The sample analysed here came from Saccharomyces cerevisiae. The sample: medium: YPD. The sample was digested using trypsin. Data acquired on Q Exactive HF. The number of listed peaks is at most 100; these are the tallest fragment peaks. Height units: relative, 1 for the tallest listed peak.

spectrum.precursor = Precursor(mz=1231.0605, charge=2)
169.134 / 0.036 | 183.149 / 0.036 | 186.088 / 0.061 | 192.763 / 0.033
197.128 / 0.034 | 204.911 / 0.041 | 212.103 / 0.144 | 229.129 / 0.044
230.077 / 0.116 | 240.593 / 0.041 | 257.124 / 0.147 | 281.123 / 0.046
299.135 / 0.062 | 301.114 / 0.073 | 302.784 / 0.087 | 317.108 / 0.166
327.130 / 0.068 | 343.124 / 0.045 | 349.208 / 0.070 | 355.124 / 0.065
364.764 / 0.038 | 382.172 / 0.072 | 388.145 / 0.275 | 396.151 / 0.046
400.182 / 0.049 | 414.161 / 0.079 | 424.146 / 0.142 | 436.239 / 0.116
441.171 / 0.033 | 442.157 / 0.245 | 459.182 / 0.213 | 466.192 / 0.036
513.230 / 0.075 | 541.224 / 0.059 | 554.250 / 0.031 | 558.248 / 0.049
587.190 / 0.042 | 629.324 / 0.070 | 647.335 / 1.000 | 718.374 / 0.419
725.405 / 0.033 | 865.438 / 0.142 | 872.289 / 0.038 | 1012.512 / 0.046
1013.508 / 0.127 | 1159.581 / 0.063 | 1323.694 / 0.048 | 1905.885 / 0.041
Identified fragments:
y3+ +TTK: 349.208
y4+ +S: 436.239
y6+ +PN: 647.335
y7+ +A: 718.374
y8+ +F: 865.438
y9+ +F: 1012.512
y10+ +F: 1159.581
b3+ +SDN: 317.108
b4+ +A: 388.145
b5+ +A: 459.182
b6+ +V: 558.248
y6-H2O+: 629.324
b5-H2O+: 441.171
b5-NH3+: 442.157
b6-NH3+: 541.224
internal NA: 186.088
internal PN: 212.103
internal DN: 230.077
internal NAA: 257.124
internal PNS-H2O: 281.123
internal PNS: 299.135
internal DNA: 301.114
internal PNST: 400.182
Ranking:
  SDNAAVLDSENDAFFFAPNSTTK | 0.99
Elemental formula: C107H157N27O40; Calculated monoisotopic mass: 2460.1081 Da; Precursor error: -0.7 ppm; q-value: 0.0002; Species: Saccharomyces cerevisiae